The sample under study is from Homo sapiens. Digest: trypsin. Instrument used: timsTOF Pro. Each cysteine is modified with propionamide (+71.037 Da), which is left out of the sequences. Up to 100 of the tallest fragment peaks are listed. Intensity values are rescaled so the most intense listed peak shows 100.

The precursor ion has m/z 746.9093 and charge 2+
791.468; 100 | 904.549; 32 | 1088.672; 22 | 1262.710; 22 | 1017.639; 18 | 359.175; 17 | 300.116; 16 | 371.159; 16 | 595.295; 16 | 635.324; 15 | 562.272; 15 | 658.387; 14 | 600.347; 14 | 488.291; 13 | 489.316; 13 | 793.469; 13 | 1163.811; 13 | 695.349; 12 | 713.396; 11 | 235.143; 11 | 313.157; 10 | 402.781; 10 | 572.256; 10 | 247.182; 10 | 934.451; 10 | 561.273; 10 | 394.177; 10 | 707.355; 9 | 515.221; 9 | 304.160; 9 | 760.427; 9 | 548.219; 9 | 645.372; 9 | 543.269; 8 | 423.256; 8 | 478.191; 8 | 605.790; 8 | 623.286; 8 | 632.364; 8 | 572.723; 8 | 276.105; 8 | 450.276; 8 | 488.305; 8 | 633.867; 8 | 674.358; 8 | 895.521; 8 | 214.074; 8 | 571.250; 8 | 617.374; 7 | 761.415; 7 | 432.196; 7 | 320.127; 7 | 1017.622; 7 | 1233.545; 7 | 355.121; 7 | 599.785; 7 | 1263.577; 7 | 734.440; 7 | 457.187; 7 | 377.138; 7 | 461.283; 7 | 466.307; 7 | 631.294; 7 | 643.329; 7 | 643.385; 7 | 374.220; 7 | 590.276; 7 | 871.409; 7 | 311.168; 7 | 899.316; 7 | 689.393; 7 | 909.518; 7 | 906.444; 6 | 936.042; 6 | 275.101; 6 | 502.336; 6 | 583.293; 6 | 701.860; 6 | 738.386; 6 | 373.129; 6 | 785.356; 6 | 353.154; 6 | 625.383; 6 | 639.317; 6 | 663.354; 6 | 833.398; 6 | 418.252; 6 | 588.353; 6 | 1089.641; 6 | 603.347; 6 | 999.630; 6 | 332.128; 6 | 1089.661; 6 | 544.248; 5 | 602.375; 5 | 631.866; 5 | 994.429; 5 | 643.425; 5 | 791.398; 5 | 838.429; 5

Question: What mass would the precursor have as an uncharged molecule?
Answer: Applying (m/z − 1.00728) × 2 yields 1491.804 Da.

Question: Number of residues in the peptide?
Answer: 13 residues.

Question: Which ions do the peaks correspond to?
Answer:
mz,ion
488.305,y(4)
734.440,y(6) +FV
791.468,y(7) +G
904.549,y(8) +L
1017.639,y(9) +L
1088.672,y(10) +A
1262.710,y(11) +C
631.866,y(11)^2
906.444,b(8)
999.630,y(9)-18
571.250,b(5)-18
738.386,prec-17^2
359.175,internal-CAL
632.364,y(11)^2 isotope

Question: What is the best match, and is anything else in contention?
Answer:
1. TECALLGFVLDLK (confidence 99%)